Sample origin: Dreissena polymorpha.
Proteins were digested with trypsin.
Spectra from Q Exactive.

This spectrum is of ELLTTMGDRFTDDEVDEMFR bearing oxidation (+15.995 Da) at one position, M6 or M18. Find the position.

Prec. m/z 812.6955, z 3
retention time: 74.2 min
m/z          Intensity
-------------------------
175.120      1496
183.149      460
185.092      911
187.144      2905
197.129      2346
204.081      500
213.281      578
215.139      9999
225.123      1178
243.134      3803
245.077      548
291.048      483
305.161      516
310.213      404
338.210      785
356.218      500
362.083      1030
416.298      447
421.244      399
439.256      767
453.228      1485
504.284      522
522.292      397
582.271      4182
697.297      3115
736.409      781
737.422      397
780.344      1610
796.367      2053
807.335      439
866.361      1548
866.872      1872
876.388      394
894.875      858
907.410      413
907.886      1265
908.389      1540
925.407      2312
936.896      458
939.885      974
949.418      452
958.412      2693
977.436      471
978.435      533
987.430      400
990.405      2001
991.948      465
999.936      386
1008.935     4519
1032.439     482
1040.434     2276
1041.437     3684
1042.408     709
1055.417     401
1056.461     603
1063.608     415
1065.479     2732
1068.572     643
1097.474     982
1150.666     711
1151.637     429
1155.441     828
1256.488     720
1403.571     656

The modification sits at M6, so the peptide is ELLTTM[+15.9949]GDRFTDDEVDEMFR. Agreement with y4 at 582.271, y5 at 697.297 and y7 at 925.407 is found for M6 but not for M18.

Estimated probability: 99%
Fragment assignments: a2 = 215.14 | y4 = 582.27 | b2 = 243.13 | y5 = 697.30 | y18-CH4SO(2+) = 1065.48 | y16-CH4SO(2+) = 958.41 | y7 = 925.41 | y8 = 1040.43 | y6 = 796.37 | y16(2+) = 990.41 | y12(2+) = 780.34 | y14(2+) = 866.36 | y7-NH3 = 908.39 | y1 = 175.12 | y3 = 453.23 | y15-CH4SO(2+) = 907.89 | b2-H2O = 225.12 | y18(2+) = 1097.47 | y15(2+) = 939.89 | b3-H2O = 338.21 | b4-H2O = 439.26 | y11 = 1403.57 | internal DE = 245.08 | y2-NH3 = 305.16 | b3 = 356.22